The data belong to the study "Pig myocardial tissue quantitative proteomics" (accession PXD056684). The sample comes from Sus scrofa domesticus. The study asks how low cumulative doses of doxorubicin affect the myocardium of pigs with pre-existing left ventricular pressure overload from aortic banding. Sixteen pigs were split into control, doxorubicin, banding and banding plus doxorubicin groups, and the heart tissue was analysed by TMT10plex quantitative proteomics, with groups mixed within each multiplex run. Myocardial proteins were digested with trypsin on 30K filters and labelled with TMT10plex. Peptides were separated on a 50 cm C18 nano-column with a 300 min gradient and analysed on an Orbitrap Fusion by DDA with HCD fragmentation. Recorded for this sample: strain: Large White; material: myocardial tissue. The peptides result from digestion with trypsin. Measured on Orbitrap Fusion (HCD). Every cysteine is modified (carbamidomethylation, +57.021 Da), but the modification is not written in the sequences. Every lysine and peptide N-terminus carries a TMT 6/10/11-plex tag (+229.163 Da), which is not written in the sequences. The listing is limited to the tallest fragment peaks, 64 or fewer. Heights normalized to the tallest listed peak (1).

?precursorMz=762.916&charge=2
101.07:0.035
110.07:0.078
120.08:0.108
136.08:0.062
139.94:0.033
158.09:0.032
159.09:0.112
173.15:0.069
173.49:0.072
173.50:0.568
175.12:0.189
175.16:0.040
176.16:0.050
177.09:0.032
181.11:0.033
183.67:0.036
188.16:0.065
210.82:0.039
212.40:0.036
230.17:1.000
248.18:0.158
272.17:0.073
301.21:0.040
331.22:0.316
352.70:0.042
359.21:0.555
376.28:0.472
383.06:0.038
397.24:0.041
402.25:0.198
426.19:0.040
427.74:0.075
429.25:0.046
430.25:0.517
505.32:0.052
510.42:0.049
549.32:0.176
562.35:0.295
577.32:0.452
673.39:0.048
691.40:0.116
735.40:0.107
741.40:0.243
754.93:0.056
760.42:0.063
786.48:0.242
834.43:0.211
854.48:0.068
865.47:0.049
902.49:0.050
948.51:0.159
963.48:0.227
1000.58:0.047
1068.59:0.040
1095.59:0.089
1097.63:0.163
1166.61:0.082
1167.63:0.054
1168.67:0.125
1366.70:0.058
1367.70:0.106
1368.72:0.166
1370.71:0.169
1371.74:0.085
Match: EAFWAEWK (prob. 99%)
Chemical formula: C69[13C]8H107N13[15N]2O17
Calculated monoisotopic mass: 1523.8178 Da
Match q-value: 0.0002
Measured neutral mass: 1523.817 Da
Fragment ions:
120.08 → Imm-F
159.09 → Imm-W
230.17 → tag ion
331.22 → a1
359.21 → b1
376.28 → y1
402.25 → a2
430.25 → b2
549.32 → a3
562.35 → y2
577.32 → b3
673.39 → y3-H2O
691.40 → y3
834.43 → b5
948.51 → y5
963.48 → b6
1095.59 → y6
1166.61 → y7